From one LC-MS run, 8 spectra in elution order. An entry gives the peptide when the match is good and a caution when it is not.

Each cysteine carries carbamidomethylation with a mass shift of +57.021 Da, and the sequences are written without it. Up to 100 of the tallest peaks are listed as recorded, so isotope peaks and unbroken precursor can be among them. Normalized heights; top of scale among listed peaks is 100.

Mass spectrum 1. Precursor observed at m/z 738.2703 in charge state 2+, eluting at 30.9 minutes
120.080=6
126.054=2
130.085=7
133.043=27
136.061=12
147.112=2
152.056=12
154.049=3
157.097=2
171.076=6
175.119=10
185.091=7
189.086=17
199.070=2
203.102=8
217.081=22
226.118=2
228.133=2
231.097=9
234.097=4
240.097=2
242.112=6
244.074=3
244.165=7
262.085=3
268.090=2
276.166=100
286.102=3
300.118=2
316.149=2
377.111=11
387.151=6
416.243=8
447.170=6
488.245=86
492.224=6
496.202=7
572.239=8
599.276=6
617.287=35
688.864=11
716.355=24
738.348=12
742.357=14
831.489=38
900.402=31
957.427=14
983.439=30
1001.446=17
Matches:
1) SECTS[+79.9663]DVEPDTR, 95%
Bonds covered: 7 of 11
Species: Homo sapiens
Identified fragments:
mz,ion
133.04,imm C(cam)
175.12,y1
189.09,a2
199.07,b2-H2O
217.08,b2
244.07,int(CT-H2O)
262.09,int(CT)
276.17,y2
377.11,b3
488.25,y4
599.28,y5-H2O
617.29,y5
716.36,y6
900.40,y8-H3PO4
1001.45,y9-H3PO4

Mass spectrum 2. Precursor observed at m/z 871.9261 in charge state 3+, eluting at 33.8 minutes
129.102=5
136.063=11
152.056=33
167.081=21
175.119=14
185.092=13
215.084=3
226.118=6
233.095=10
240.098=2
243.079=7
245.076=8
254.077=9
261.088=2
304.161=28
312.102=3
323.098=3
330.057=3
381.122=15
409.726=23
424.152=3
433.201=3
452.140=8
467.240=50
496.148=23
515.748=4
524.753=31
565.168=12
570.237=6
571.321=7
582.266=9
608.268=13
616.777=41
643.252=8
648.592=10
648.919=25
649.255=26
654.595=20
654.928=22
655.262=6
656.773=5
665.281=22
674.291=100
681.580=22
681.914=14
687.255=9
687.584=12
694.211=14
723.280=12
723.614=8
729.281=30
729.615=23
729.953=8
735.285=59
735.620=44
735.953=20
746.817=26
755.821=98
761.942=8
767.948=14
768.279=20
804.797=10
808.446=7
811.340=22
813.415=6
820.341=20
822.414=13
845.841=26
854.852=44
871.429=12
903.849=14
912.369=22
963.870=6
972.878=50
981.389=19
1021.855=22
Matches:
1) EMS[+79.9663]S[+79.9663]DS[+79.9663]EYDS[+79.9663]DDDRTKEER, 95%
Bonds covered: 9 of 18
Species: Homo sapiens
Identified fragments:
mz,ion
175.12,y1
233.10,a2
243.08,b2-H2O
261.09,b2
304.16,y2
409.73,y6^2+
433.20,y3
467.24,y7^2+
515.75,y8-H2O^2+
524.75,y8^2+
582.27,y9^2+
616.78,y10-H3PO4^2+
674.29,y11-H3PO4^2+
723.28,y11^2+
755.82,y12-H3PO4^2+
820.34,y13-H3PO4^2+
903.85,y14-H3PO4^2+

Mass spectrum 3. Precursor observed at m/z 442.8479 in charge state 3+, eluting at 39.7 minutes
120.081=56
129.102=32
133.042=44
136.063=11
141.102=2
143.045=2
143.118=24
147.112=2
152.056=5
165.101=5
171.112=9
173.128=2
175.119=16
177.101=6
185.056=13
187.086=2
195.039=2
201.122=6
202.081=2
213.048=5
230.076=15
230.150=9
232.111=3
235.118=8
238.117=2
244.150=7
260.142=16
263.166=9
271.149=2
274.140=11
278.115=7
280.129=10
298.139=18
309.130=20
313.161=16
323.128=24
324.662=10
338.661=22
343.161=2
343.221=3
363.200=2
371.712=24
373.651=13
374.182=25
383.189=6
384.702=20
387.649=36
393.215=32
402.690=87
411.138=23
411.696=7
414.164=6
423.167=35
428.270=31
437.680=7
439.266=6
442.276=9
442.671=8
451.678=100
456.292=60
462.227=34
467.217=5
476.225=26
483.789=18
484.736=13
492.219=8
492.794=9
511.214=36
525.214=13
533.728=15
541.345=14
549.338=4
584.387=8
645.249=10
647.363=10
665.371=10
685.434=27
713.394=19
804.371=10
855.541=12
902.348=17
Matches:
1) SRS[+79.9663]PHEAGFCV, 65%
2) S[+79.9663]RSPHEAGFCV, 35%
These differ only in where the modification sits.
Species: Homo sapiens
Identified fragments, assuming the first:
mz,ion
120.08,imm F
133.04,imm C(cam)
235.12,int(PH)
274.14,b5-H3PO4^2+
278.12,y2
313.16,b3-H3PO4
323.13,b5^2+
338.66,b6-H3PO4^2+
374.18,b7-H3PO4^2+
387.65,b6^2+
402.69,b8-H3PO4^2+
411.14,b3
414.16,b7-H2O^2+
423.17,b7^2+
451.68,b8^2+
476.23,b9-H3PO4^2+
492.22,int(PHEAG)
525.21,b9^2+
645.25,b5
804.37,b8-H3PO4
902.35,b8

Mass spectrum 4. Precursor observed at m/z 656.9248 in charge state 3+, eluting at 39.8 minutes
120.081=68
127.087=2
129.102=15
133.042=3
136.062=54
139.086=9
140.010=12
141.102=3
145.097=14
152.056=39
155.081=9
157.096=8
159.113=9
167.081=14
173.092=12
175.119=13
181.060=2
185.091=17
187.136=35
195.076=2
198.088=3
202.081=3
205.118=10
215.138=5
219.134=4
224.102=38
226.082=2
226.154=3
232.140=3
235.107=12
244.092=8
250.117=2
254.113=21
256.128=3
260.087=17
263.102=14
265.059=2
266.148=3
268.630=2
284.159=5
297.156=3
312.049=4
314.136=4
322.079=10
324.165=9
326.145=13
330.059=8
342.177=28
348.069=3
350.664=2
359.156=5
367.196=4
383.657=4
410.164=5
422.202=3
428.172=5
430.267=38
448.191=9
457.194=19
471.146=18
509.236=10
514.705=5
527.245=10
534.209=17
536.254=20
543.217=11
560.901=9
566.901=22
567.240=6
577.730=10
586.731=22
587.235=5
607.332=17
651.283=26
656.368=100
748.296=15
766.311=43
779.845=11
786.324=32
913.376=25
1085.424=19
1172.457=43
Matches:
1) ATS[+79.9663]PSSSVSGDFDDGHHSV, 80%
2) ATSPS[+79.9663]SSVSGDFDDGHHSV, 10%
These differ only in where the modification sits.
Species: Homo sapiens
Identified fragments, assuming the first:
mz,ion
120.08,imm F
145.10,a2
155.08,b2-H2O
157.10,int(PS-CO)
167.08,int(PS-H2O)
173.09,b2
185.09,int(PS)
205.12,y2
235.11,int(DF-CO)
260.09,int(SGD)
263.10,int(DF)
265.06,int(S[+79.9663]P)
268.63,y5^2+
322.08,b3-H2O
324.17,y3-H2O
326.15,y6^2+
342.18,y3
359.16,int(PSSS)
383.66,y7^2+
448.19,y8-H2O^2+
457.19,y8^2+
514.71,y9^2+
534.21,y10-H2O^2+
536.25,y5
543.22,y10^2+
577.73,y11-H2O^2+
586.73,y11^2+
587.24,y11^2+ M+1
651.28,y6
748.30,y7-H2O
766.31,y7
913.38,y8
1085.42,y10
1172.46,y11

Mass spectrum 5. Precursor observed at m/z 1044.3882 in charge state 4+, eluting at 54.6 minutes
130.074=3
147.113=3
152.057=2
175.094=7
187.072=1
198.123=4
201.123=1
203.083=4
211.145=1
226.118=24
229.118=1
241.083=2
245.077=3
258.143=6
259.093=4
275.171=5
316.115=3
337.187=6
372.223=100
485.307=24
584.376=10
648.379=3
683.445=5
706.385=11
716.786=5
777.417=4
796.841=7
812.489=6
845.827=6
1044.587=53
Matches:
1) MAPPPKEVEEDS[+79.9663]EDEEMSEDEEDDS[+79.9663]S[+79.9663]GEEVVIPQK, 15%
2) MAPPPKEVEEDS[+79.9663]EDEEMS[+79.9663]EDEEDDSS[+79.9663]GEEVVIPQK, 15%
3) MAPPPKEVEEDSEDEEMS[+79.9663]EDEEDDS[+79.9663]S[+79.9663]GEEVVIPQK, 15%
4) MAPPPKEVEEDS[+79.9663]EDEEMS[+79.9663]EDEEDDS[+79.9663]SGEEVVIPQK, 10%
These differ only in where the modification sits.
Identified fragments, assuming the first:
mz,ion
147.11,y1
187.07,int(GE)
198.12,int(PQ-CO)
201.12,int(EV-CO)
203.08,b2
211.15,int(IP)
226.12,int(PQ)
229.12,int(EV)
241.08,int(EE-H2O)
245.08,int(ED)
258.14,y2-NH3
259.09,int(EE)
275.17,y2
316.12,int(GEE)
372.22,y3
485.31,y4
584.38,y5
683.45,y6
812.49,y7

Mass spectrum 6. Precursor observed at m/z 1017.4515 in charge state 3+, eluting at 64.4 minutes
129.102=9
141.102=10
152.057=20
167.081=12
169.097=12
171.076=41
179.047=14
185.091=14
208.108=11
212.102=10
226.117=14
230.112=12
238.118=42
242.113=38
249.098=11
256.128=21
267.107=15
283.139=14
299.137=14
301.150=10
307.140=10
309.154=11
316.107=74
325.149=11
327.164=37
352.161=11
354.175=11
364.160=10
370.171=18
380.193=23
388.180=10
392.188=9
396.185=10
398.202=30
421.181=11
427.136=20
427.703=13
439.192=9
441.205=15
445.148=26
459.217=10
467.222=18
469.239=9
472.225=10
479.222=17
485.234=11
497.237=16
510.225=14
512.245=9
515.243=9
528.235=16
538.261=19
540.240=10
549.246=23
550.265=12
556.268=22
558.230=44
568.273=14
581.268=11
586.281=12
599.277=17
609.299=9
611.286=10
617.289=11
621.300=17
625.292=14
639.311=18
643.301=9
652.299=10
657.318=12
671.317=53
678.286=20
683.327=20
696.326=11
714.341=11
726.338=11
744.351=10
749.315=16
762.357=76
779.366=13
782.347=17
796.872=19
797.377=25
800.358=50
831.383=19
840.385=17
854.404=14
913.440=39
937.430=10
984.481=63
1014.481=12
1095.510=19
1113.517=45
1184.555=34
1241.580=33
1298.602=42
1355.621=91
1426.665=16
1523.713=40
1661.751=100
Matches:
1) STAPSAAASASASAAASS[+79.9663]PAGGGAEALELLEHC, 85%
2) STAPSAAASASAS[+79.9663]AAASSPAGGGAEALELLEHC, 5%
3) STAPSAAASAS[+79.9663]ASAAASSPAGGGAEALELLEHC, 5%
These differ only in where the modification sits.
Bonds covered: 19 of 32
Species: Homo sapiens
Identified fragments, assuming the first:
mz,ion
141.10,int(AP-CO)
167.08,int(PS-H2O)
169.10,int(AP)
171.08,b2-H2O
179.05,y1
185.09,int(PS)
212.10,int(SAA-H2O)
226.12,int(PAG)
230.11,int(SAA)
238.12,int(APS-H2O)
242.11,b3-H2O
249.10,int(EH-H2O)
256.13,int(APS)
267.11,int(EH)
283.14,int(PAGG)
301.15,int(SAAA)
316.11,y2
327.16,int(APSA)
380.19,int(LEH)
398.20,int(PSAAA)
427.14,y3-H2O
445.15,y3
485.23,int(PSAAAS)
497.24,b6-H2O
515.24,b6
558.23,y4
568.27,b7-H2O
586.28,b7
639.31,b8-H2O
657.32,b8
671.32,y5
726.34,b9-H2O
744.35,b9
762.36,y15^2+
782.35,y6-H2O
796.87,y16-H3PO4^2+
797.38,b10-H2O
800.36,y6
840.39,y17-H3PO4^2+
913.44,y7
984.48,y8
1095.51,y9-H2O
1113.52,y9
1184.56,y10
1241.58,y11
1298.60,y12
1355.62,y13
1426.67,y14
1523.71,y15

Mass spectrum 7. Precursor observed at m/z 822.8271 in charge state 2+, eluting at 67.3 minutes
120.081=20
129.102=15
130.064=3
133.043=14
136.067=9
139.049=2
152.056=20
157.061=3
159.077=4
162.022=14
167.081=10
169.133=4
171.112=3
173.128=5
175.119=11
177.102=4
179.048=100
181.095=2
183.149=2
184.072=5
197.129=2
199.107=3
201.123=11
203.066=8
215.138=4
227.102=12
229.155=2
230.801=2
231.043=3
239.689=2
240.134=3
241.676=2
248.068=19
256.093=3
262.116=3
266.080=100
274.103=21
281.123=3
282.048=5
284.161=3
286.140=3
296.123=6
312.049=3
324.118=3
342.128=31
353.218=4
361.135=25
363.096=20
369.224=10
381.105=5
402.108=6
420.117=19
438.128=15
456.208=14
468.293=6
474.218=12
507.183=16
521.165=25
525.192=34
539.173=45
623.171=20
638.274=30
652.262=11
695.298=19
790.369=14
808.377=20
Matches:
1) NS[+79.9663]PEDLGLSLTGDSC, 99%
Bonds covered: 8 of 14
Species: Homo sapiens
Identified fragments:
mz,ion
133.04,imm C(cam)
159.08,int(TG)
171.11,int(LG)
173.13,int(LS-CO)
179.05,y1
184.07,b2-H3PO4
197.13,int(LT-H2O)
199.11,int(PE-CO)
201.12,int(LS)
203.07,int(DS)
215.14,int(LT)
227.10,int(PE)
248.07,y2-H2O
256.09,int(TGD-H2O)
266.08,y2
274.10,int(TGD)
281.12,b3-H3PO4
282.05,b2
286.14,int(DLG)
324.12,int(PED-H2O)
342.13,int(PED)
361.14,int(TGDS)
363.10,y3-H2O
381.11,y3
420.12,y4-H2O
438.13,y4
521.17,y5-H2O
525.19,b5-H3PO4
539.17,y5
623.17,b5
638.27,b6-H3PO4
652.26,y6
695.30,b7-H3PO4
808.38,b8-H3PO4

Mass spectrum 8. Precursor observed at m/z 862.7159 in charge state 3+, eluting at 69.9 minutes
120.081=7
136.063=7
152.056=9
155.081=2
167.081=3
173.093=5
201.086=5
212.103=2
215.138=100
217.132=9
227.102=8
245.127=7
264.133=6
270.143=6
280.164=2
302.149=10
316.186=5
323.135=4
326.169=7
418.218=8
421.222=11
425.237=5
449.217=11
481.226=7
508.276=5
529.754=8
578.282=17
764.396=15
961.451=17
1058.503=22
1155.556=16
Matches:
1) FT[+79.9663]GMHKGCAFLTYCERESALK, 30%
Identified fragments:
mz,ion
120.08,imm F
578.28,y9^2+
1155.56,y9

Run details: The sample under study is from Homo sapiens. The sample: material: cancer cell line. The digestion used trypsin. Which instrument? Q Exactive Plus.